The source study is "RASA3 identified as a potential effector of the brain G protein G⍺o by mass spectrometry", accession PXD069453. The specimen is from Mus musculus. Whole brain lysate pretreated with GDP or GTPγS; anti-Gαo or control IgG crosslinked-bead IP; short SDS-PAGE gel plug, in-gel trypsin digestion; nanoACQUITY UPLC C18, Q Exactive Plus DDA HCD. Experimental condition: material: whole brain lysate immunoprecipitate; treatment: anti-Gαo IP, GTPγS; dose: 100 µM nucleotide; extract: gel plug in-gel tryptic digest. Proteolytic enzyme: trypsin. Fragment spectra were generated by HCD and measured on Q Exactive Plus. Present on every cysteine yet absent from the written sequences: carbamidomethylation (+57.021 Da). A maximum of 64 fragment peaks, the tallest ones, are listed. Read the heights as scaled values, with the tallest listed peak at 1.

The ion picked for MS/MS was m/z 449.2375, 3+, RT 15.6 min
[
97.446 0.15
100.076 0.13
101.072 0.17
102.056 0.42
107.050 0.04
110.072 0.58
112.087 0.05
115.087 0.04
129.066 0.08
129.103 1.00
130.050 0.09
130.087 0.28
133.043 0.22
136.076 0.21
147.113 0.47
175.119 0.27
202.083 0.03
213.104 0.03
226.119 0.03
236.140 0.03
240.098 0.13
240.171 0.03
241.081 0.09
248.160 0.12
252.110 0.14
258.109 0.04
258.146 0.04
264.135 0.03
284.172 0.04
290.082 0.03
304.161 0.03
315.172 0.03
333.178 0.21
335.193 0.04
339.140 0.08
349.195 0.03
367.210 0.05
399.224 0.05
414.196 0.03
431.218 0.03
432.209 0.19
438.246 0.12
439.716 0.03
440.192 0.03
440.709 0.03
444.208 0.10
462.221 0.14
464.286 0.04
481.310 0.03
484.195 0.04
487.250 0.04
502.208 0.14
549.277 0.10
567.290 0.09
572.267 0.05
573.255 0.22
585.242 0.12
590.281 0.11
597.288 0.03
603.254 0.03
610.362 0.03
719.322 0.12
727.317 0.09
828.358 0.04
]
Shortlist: {"KKLEQEQEGEK": 0.99}
Modifications: none
Elemental formula: C56H96N16O22
Calculated mass: 1344.6885 Da
Precursor mass error: +1.6 ppm
Bonds covered: 6 of 10
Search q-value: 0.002
Protein: Beta-adducin (Add2, Q9QYB8)
Protein's organism: Mus musculus
Measured neutral mass: 1344.691 Da
Assignments:
[
97.446 0.15 = none
100.076 0.13 = none
101.072 0.17 = Imm-Q
102.056 0.42 = Imm-E
107.050 0.04 = none
110.072 0.58 = none
112.087 0.05 = none
115.087 0.04 = none
129.066 0.08 = none
129.103 1.00 = b2^2
130.050 0.09 = none
130.087 0.28 = y1-NH3
133.043 0.22 = none
136.076 0.21 = none
147.113 0.47 = y1
175.119 0.27 = none
202.083 0.03 = none
213.104 0.03 = none
226.119 0.03 = none
236.140 0.03 = none
240.098 0.13 = none
240.171 0.03 = b2-NH3
241.081 0.09 = none
248.160 0.12 = none
252.110 0.14 = none
258.109 0.04 = none
258.146 0.04 = y2-H2O
264.135 0.03 = none
284.172 0.04 = none
290.082 0.03 = none
304.161 0.03 = none
315.172 0.03 = none
333.178 0.21 = y3
335.193 0.04 = none
339.140 0.08 = none
349.195 0.03 = none
367.210 0.05 = none
399.224 0.05 = none
414.196 0.03 = none
431.218 0.03 = none
432.209 0.19 = none
438.246 0.12 = none
439.716 0.03 = none
440.192 0.03 = none
440.709 0.03 = none
444.208 0.10 = y4-H2O
462.221 0.14 = y4
464.286 0.04 = none
481.310 0.03 = b4-H2O
484.195 0.04 = none
487.250 0.04 = none
502.208 0.14 = none
549.277 0.10 = none
567.290 0.09 = none
572.267 0.05 = y5-H2O
573.255 0.22 = y5-NH3
585.242 0.12 = none
590.281 0.11 = y5
597.288 0.03 = none
603.254 0.03 = none
610.362 0.03 = b5-NH3
719.322 0.12 = y6
727.317 0.09 = none
828.358 0.04 = none
]